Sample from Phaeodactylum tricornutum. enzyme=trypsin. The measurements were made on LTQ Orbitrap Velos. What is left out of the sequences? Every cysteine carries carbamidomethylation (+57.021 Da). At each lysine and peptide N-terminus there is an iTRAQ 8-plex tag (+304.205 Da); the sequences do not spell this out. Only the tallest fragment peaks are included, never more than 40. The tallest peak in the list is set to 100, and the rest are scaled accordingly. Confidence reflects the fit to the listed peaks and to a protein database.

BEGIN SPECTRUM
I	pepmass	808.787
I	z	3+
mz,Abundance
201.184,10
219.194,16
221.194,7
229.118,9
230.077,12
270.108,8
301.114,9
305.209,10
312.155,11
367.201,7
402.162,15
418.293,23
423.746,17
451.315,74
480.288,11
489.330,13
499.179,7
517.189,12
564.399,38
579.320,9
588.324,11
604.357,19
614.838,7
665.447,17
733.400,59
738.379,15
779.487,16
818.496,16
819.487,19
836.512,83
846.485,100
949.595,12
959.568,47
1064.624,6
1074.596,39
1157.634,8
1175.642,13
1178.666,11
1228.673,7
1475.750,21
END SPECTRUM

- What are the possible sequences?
  LAN[Deamidated]EIIDTANDIGNTIK (confidence 99%)

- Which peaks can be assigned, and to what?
  451.315: y1
564.399: y2
665.447: y3
779.487: y4
836.512: y5
949.595: y6
1064.624: y7
1178.666: y8
418.293: b1
489.330: b2
604.357: b3
733.400: b4
846.485: b5
959.568: b6
1074.596: b7
1175.642: b8
1475.750: b11
818.496: y5-H2O
819.487: y5-NH3
1157.634: b8-H2O
1228.673: b9-H2O
229.118: internal ID
230.077: internal ND
301.114: internal AND
402.162: internal DTAN
305.209: whole tag

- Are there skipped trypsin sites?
  It has none.

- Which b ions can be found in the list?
  b1, b2, b3, b4, b5, b6, b7, b8 and b11.